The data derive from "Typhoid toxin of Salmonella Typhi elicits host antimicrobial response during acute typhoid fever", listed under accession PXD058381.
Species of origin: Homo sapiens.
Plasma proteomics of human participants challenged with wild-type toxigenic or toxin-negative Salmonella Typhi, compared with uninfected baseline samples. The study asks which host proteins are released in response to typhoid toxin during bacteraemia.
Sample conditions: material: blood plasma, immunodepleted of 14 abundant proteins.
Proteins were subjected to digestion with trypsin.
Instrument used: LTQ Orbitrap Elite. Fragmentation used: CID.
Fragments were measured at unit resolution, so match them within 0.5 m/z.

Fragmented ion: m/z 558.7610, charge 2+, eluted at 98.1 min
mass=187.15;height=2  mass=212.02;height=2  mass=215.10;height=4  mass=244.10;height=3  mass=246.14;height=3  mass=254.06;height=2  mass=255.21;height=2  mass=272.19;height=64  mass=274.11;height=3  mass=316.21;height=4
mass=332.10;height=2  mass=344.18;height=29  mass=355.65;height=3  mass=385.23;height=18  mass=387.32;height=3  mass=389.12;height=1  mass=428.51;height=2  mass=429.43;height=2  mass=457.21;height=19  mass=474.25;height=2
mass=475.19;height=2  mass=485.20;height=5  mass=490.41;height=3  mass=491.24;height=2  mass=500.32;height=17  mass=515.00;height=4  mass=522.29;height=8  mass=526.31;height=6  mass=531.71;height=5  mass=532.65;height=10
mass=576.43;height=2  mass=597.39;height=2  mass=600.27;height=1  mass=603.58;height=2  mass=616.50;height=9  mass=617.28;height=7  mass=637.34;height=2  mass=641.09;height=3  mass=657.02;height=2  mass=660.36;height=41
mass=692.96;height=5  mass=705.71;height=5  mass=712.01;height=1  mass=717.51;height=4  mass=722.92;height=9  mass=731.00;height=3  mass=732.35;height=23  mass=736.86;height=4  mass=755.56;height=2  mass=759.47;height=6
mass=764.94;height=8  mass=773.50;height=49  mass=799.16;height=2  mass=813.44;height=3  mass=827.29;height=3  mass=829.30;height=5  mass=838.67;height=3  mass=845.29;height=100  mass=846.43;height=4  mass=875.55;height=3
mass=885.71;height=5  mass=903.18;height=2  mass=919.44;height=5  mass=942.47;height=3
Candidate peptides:
1) (+27.99)-WELC(+57.02)DIPR - strong, 90%
Formula: C49H73N13O15S
Intensity explained: 70%
Backbone bonds with an ion: 7 of 7
Order taken from the database: none
Peaks accounted for: [(272.19, "y(2)"), (385.23, "y(3)"), (500.32, "y(4)"), (660.36, "y(5)"), (773.50, "y(6)"), (387.32, "y(6)(2+)"), (215.10, "b(1)"), (344.18, "b(2)"), (457.21, "b(3)"), (617.28, "b(4)"), (732.35, "b(5)"), (845.29, "b(6)"), (942.47, "b(7)"), (827.29, "b(6)-H2O"), (187.15, "a(1)"), (316.21, "a(2)"), (846.43, "b(6) 13C")]